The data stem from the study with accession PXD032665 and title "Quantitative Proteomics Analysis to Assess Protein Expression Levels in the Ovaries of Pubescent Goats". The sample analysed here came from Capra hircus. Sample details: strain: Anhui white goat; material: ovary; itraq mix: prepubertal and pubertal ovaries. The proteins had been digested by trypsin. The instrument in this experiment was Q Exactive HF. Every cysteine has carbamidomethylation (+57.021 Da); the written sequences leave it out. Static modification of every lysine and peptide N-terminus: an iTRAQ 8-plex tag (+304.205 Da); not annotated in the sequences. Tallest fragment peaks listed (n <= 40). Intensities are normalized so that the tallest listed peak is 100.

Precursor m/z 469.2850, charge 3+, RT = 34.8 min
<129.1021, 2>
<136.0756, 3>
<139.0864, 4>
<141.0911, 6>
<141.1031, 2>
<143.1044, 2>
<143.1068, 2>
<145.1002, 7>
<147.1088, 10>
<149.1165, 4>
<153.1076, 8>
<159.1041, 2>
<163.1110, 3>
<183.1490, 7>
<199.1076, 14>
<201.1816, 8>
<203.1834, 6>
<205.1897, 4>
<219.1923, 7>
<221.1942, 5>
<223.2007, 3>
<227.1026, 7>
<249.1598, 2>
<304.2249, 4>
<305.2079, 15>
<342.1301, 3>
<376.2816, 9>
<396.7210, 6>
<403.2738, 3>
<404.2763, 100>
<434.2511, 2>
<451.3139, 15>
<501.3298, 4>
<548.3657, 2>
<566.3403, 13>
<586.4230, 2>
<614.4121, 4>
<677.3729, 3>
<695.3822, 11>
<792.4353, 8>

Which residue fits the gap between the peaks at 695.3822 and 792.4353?
The gap comes to 97.0531. The residue that fits is proline (P), residue mass 97.0528.

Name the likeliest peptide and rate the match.
1) VPIPEDK [99%]

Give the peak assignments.
- int(PE-CO), 199.1076
- int(PE), 227.1026
- whole tag, 305.2079
- a1, 376.2816
- y4^2, 396.7210
- b1, 404.2763
- y1, 451.3139
- b2, 501.3298
- y2, 566.3403
- a3, 586.4230
- b3, 614.4121
- y3-H2O, 677.3729
- y3, 695.3822
- y4, 792.4353

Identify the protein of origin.
ATP synthase peripheral stalk subunit d, mitochondrial (ATP5PD, A0A452G5E3), residues 80 to 86; it is shared, with other genes numbering 2.